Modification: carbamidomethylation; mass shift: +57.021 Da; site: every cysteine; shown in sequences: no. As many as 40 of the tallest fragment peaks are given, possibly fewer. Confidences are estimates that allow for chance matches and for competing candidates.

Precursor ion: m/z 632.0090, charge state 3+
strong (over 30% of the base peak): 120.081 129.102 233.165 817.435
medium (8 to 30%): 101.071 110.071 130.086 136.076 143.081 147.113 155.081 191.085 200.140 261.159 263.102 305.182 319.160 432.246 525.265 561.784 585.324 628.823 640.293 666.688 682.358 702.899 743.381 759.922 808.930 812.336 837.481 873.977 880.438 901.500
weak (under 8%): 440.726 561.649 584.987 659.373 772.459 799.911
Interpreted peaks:
- y1 +K, 147.11
- y3 +GD, 319.16
- y4 +L, 432.25
- y6 +QV, 659.37
- y7 +I, 772.46
- y8 +E, 901.50
- y12 2+, 702.90
- y13 2+ +N, 759.92
- y14 2+ +D, 817.44
- y15 2+ +I, 873.98
- b2 +FI, 261.16
- b6, 743.38
- b7 +H, 880.44
- b7 2+, 440.73
- b9 2+ +IE, 561.78
- b11 2+ +IQ, 682.36
- y1-H2O, 129.10
- y1-NH3, 130.09
- y14-NH3 2+, 808.93
- a2, 233.17
- immonium Q, 101.07
- immonium H, 110.07
- immonium F, 120.08
First choice: FIDNPRHIEIQVLGDK (confidence 99%)
PTMs: none; Intensity explained: 73%; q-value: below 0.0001; Protein match: Propionyl-CoA carboxylase alpha chain, mitochondrial (PCCA, P05165); Protein positions: 263-278; Stretches of unproven order: P5-R6, G14-D15

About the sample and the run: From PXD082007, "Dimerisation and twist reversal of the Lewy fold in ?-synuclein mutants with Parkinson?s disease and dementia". The sample is from Homo sapiens. Experimental condition: material: brain; extract: sarkosyl-insoluble fraction; clinical group: Parkinson's disease; method: label-free LC-MS/MS, Q Exactive Plus. The sample was digested using trypsin. Ion dissociation was performed by HCD.